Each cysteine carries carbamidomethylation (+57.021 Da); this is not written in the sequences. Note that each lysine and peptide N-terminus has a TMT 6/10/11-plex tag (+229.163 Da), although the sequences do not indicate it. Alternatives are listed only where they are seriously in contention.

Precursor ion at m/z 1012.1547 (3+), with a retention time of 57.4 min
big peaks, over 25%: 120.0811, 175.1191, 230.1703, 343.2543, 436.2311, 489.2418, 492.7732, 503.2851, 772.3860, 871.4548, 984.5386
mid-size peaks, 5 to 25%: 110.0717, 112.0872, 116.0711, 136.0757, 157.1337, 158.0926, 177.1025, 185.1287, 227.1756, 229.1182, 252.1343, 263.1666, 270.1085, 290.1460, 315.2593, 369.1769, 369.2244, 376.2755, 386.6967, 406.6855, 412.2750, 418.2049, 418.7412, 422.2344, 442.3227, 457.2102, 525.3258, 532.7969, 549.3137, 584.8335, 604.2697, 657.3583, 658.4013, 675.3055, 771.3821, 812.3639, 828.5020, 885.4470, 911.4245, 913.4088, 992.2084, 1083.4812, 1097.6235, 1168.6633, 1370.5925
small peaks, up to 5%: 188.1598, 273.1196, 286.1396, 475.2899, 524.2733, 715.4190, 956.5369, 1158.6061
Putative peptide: LCPGDVILAIDGFGTESM(+15.99)THADAQDR - high
Elemental formula: C125[13C]4H205N34[15N]O45S2 | Intensity explained: 73% | Source protein: PDZ and LIM domain protein 3 (Pdlim3, O70209) | Species: Mus musculus | Precursor neutral mass: 3033.442 Da | Cleavage: one end was not made by the enzyme
Peak identities:
- y1, 175.1191
- y2, 290.1460
- y3, 418.2049
- y4, 489.2418
- y5, 604.2697
- y6, 675.3055
- y7, 812.3639
- y7 2+, 406.6855
- y8, 913.4088
- y8 2+, 457.2102
- b1, 343.2543
- b2, 503.2851
- b4, 657.3583
- b5, 772.3860
- b6, 871.4548
- b7, 984.5386
- b8, 1097.6235
- b9, 1168.6633
- y1-NH3, 158.0926
- y2-NH3, 273.1196
- y10-CH4SO, 1083.4812
- y13-CH4SO, 1370.5925
- a1, 315.2593
- a2, 475.2899
- int(LA-CO), 157.1337
- int(LA), 185.1287
- int(IL), 227.1756
- int(ID), 229.1182
- int(PGD), 270.1085
- int(IDG), 286.1396
- int(PGDV), 369.1769
- H immonium, 110.0717
- R-NH3 immonium, 112.0872
- F immonium, 120.0811
- tag ion, 230.1703

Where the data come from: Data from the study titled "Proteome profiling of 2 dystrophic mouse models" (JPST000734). Organism: Mus musculus. Recorded for this sample: strain: C57BL/6 background; material: tibialis anterior muscle; health: mixed: healthy and Duchenne muscular dystrophy models; time: 80 weeks of age; multiplexed genotypes: wild type, mdx, mdx52 (3 mice each); fraction: IEF fraction 14. The proteins were cleaved with trypsin. The instrument in this experiment was Q Exactive; ions were fragmented by HCD.